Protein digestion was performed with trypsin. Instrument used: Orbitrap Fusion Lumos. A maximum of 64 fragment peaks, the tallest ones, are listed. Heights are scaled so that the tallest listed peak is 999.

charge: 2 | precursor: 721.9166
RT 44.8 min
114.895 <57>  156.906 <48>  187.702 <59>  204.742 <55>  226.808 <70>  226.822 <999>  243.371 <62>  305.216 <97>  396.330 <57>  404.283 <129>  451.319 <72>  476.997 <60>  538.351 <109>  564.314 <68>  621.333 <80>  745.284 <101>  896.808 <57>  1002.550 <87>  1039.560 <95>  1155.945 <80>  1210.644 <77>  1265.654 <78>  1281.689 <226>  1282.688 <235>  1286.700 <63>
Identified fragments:
  451.319 y(1) +K[TMTpro]
  538.351 y(2) +S
  1039.560 y(7)
  404.283 b(1) +[TMTpro]-V
  564.314 b(2) +C[Carbamidomethyl]
  621.333 b(3) +G
  305.216 whole tag
Candidate peptides:
#1 [TMTpro]-VC[Carbamidomethyl]GVANSK[TMTpro] 99%
Modified residues: a TMTpro tag on the N-terminus, carbamidomethylation on C2 and a TMTpro tag on K8
Chemical formula: C49[13C]14H109N13[15N]4O18S
Precursor error: -1.5 ppm
Share of listed intensity explained: 21%
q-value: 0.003
Neutral mass: 1441.819 Da